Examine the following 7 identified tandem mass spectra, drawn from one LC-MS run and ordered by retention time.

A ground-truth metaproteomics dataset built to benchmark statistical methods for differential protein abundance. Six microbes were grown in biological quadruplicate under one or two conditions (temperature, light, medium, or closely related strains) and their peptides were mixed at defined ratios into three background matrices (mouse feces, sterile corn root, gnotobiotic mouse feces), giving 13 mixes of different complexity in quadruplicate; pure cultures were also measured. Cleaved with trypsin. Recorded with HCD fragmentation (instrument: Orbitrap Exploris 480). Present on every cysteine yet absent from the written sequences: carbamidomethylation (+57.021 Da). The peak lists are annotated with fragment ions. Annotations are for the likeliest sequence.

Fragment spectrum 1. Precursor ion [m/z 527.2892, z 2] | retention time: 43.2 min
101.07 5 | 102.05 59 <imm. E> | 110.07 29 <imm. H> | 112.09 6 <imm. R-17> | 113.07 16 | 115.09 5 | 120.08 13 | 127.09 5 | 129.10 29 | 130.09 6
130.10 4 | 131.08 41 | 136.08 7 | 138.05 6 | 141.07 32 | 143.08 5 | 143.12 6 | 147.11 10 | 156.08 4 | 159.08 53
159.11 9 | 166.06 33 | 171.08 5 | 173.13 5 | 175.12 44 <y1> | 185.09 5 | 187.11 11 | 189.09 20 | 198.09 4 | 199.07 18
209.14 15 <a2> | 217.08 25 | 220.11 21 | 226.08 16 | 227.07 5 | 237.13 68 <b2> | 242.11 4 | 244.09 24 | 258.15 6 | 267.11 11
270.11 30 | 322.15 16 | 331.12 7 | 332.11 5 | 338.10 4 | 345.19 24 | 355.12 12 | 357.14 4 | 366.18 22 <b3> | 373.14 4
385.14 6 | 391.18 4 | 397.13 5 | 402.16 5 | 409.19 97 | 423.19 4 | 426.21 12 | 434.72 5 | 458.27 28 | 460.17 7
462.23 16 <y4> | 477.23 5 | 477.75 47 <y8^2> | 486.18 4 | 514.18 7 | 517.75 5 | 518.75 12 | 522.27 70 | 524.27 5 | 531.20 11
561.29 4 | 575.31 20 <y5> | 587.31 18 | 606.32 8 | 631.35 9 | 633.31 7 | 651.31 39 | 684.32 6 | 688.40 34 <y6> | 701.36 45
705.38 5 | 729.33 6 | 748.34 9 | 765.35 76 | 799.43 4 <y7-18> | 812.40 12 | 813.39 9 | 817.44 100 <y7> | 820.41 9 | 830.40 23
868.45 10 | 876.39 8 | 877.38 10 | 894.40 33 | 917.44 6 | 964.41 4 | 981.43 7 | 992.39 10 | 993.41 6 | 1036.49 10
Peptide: VHELLATDR (prob. 0.99)
Likely co-fragmented peptide: ASENELSM[+15.9949]R [z=2] - b2 159.08, y2 322.15, b4 402.16, y3 409.19, y4 522.27, b5 531.20, y5 651.31, y6 765.35, y7 894.40, y8 981.43

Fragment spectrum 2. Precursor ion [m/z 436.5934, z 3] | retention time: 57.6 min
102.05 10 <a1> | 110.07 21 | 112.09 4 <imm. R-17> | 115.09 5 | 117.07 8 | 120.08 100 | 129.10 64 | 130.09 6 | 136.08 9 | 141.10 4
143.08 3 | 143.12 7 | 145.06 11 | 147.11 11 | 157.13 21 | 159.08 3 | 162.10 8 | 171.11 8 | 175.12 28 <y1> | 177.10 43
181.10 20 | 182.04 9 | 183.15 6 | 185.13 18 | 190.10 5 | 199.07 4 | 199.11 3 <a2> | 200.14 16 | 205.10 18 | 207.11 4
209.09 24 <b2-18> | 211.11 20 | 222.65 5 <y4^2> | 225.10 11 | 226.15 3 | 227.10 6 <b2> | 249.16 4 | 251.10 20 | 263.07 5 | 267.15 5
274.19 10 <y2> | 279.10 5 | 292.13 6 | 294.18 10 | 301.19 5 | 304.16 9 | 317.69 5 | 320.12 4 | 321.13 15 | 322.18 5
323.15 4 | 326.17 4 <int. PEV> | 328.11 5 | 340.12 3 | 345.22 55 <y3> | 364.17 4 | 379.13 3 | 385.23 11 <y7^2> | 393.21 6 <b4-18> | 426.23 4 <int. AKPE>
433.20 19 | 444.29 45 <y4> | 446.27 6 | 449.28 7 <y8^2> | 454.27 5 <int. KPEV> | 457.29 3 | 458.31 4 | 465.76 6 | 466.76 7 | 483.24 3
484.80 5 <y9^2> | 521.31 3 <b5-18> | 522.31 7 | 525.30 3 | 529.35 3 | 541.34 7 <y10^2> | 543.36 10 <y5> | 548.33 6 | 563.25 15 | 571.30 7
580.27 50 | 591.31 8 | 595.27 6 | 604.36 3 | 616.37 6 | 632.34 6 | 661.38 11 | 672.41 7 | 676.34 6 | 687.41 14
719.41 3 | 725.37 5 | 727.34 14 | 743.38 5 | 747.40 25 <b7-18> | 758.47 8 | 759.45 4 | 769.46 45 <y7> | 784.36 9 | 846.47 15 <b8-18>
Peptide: EPLAKPEVVAVR (prob. 0.99)
Likely co-fragmented peptide: SGFFEER [z=2] - b2 145.06, b3 292.13, y2 304.16, y3 433.20, y4 580.27, y5 727.34, y6 784.36

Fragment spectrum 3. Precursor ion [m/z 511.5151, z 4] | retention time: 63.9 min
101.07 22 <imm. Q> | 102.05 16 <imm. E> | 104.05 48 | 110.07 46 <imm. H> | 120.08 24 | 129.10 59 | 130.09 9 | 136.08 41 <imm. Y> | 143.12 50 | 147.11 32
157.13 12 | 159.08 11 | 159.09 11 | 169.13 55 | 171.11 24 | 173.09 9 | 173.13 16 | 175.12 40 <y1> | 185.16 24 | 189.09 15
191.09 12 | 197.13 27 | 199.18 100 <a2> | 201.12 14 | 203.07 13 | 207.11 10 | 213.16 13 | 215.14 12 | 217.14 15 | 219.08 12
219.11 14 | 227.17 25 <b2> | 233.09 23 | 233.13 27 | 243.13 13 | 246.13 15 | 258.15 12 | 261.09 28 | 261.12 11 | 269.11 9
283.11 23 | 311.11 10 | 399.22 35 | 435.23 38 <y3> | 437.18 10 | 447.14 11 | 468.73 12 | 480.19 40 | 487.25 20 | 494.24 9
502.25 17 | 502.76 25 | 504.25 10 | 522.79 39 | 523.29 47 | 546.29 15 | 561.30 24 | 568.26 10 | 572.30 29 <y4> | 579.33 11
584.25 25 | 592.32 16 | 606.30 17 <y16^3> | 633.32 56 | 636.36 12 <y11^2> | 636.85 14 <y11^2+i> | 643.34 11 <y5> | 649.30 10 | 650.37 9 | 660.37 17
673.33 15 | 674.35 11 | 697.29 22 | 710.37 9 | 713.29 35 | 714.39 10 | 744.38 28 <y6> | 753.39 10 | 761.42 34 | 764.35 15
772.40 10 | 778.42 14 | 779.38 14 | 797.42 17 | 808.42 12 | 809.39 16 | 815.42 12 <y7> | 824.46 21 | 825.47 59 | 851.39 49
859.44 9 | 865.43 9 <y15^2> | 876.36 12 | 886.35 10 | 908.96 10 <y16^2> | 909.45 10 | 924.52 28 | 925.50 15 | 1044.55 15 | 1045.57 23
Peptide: IISDDEVKSQLATAHPYR (prob. 0.99)

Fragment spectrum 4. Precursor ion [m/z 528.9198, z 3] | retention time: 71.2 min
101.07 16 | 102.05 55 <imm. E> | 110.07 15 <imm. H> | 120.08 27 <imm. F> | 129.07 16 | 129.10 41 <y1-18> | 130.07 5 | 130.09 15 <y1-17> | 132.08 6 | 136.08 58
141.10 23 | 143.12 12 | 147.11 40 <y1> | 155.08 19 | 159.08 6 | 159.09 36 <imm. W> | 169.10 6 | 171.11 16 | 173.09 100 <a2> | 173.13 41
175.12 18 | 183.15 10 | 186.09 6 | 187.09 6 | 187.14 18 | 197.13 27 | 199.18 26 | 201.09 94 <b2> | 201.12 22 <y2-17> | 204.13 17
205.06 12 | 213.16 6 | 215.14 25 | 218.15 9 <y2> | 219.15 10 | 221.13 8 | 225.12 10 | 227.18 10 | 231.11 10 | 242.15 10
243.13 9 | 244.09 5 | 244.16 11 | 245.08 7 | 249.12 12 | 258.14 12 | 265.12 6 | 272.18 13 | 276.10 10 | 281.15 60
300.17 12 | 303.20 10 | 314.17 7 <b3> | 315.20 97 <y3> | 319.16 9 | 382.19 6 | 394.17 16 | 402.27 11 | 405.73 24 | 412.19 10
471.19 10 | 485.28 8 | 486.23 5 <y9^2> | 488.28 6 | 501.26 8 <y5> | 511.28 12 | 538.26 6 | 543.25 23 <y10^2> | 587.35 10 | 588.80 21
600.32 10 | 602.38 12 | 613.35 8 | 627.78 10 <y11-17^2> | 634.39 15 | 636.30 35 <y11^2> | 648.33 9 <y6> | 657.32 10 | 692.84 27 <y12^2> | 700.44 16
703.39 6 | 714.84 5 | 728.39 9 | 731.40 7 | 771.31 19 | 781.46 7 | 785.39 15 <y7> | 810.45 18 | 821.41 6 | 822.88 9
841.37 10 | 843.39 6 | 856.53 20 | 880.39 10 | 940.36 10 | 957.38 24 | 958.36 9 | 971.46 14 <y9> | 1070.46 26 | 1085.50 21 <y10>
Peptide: AELWNGEHFADPAK (prob. 0.99)
Likely co-fragmented peptide: SLGVLVVQNK [z=2] - b3 258.14, y4 488.28, y5 587.35, y6 700.44, y8 856.53

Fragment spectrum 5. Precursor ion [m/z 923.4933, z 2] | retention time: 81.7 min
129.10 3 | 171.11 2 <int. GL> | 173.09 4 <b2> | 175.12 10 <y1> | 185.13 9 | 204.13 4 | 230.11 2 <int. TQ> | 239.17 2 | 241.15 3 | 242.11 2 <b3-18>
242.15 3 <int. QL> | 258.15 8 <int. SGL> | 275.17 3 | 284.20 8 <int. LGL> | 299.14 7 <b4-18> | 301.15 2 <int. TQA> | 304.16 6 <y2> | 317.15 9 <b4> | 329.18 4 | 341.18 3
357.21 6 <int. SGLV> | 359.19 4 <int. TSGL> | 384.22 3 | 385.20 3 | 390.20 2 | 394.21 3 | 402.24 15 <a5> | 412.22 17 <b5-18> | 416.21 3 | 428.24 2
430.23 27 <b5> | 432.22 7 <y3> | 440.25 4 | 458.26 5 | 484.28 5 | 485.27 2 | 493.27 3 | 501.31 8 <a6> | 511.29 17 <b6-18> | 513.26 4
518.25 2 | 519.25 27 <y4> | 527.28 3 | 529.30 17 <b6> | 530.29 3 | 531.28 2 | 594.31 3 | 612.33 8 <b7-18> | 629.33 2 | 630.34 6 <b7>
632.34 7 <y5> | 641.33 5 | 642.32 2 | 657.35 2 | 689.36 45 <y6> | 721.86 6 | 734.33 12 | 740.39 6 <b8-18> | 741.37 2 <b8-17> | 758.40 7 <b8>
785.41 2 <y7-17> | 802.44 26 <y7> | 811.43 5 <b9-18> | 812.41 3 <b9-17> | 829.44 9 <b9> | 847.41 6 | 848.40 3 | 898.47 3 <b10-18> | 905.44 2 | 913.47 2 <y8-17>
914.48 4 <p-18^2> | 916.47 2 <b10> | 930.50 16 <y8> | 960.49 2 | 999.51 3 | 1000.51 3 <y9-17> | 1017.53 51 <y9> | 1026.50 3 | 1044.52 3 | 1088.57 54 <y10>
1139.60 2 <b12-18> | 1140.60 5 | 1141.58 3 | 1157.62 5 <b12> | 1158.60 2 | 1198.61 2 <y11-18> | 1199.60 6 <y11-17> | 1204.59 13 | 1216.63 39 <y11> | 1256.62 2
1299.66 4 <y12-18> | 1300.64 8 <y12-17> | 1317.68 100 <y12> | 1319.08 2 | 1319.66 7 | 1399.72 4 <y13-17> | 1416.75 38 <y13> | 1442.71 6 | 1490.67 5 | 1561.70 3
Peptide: ATSGLVTQASQLGLSQER (prob. 0.90)

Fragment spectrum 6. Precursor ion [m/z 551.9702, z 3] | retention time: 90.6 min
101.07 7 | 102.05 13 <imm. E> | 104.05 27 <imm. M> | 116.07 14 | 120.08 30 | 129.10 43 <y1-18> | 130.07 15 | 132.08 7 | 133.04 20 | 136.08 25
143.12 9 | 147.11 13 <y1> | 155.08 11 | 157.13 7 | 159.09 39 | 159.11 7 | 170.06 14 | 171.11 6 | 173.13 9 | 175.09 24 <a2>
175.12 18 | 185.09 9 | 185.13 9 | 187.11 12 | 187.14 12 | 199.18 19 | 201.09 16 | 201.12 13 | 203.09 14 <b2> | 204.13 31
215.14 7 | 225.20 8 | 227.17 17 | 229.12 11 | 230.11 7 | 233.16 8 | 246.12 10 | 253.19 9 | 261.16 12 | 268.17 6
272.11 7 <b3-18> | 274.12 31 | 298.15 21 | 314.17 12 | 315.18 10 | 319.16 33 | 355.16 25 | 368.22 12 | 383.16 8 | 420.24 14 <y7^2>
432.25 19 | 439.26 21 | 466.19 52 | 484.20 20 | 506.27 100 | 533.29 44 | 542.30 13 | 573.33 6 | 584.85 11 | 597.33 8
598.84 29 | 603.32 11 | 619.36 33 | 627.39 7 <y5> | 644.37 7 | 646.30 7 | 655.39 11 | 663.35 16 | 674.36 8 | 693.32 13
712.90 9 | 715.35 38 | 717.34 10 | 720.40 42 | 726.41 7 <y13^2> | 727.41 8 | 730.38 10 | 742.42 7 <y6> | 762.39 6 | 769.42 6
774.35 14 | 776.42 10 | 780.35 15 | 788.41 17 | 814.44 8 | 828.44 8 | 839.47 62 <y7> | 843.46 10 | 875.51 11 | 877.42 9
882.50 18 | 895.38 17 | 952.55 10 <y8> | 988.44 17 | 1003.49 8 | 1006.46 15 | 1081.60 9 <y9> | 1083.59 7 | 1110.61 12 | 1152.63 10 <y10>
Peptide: MASVLAELPDNIRPK (prob. 0.90)
Likely co-fragmented peptide: WKDIIRPSSLLDSCTIDGK [z=4] - y2 204.13, b2 315.18, y3 319.16, y4 432.25, y5 533.29, y6 693.32, y7 780.35, y8 895.38, b9 1083.59

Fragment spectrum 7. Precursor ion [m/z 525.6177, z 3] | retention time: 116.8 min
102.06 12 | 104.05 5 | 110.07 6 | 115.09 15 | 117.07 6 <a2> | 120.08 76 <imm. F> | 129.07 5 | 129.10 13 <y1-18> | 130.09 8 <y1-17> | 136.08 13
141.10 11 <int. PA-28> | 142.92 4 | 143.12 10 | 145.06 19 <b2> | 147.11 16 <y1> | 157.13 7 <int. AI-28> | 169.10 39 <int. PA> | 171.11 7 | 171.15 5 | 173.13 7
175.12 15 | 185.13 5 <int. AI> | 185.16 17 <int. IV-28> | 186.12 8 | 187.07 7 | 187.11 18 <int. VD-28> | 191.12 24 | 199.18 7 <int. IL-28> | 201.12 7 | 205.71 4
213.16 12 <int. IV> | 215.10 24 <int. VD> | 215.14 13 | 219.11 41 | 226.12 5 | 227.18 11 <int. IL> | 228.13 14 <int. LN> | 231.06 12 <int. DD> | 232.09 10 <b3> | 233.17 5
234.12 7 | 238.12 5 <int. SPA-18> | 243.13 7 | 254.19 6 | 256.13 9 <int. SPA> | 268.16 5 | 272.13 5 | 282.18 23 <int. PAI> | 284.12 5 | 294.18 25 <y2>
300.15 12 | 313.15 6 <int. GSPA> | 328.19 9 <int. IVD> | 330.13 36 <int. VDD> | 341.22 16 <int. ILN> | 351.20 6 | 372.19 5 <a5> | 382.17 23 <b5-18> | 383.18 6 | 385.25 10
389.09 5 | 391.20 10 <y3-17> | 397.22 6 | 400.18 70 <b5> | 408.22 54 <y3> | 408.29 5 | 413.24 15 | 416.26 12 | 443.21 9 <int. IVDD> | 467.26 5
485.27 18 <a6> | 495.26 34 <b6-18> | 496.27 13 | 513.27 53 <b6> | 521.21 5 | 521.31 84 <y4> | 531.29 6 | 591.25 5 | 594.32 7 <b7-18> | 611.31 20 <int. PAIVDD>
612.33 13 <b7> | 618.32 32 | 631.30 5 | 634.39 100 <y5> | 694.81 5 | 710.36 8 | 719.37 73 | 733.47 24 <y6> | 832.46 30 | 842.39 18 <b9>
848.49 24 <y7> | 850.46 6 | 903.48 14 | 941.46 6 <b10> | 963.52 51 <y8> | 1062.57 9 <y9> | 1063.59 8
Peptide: SGSPAIVDDVILNFK (prob. 0.99)